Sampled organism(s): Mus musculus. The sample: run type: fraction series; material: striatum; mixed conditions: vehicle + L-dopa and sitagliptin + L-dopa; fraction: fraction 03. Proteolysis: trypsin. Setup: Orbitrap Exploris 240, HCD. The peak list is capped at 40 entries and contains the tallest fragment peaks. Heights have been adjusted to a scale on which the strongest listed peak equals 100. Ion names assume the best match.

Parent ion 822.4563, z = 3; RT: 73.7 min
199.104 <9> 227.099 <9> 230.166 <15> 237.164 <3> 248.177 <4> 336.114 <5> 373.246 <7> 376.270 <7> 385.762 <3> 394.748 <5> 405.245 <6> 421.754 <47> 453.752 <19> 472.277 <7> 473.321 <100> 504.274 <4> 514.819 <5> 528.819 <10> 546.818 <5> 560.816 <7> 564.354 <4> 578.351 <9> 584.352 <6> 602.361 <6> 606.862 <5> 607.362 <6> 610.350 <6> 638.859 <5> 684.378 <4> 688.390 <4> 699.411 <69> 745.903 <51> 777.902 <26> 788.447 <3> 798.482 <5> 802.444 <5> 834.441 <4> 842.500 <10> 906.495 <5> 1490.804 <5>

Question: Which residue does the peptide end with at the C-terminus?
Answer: K, lysine.

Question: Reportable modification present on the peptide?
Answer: Yes, this peptide carries a TMT 6/10/11-plex tag on the N-terminus, a TMT 6/10/11-plex tag on K1, oxidation on M3, deamidation on N4 and a TMT 6/10/11-plex tag on K16.

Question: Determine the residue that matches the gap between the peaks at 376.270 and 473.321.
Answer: Gap: 97.051 | Match: proline (P) | Residue mass: 97.053

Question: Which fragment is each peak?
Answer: y1 +K[+229.1629] at 376.270; y2 +P at 473.321; y2(2+) at 237.164; y3 +E at 602.361; y4 +P at 699.411; y5 +V at 798.482; b4 at 906.495; b4(2+) at 453.752; b5(2+) +T at 504.274; b6(2+) +L at 560.816; b7(2+) +V at 610.350; b8(2+) +G at 638.859; b10(2+) +YD at 777.902; b11(2+) +L at 834.441; y3-H2O at 584.352; b4-CH4SO at 842.500; b10-CH4SO at 1490.804; internal PE-CO at 199.104; internal PE at 227.099; internal GYD at 336.114; whole tag at 230.166

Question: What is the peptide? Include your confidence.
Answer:
- [+229.1629]-K[+229.1629]GM[+15.9949]N[+0.9840]TLVGYDLVPEPK[+229.1629]: 0.98

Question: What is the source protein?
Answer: Cytochrome c oxidase subunit 5A, mitochondrial (Cox5a, P12787), residues 68 to 83.

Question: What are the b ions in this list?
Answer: b4, b5, b6, b7, b8, b10 and b11.

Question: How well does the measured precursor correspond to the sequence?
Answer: Error -15.6 ppm vs. calculated m/z 822.4691.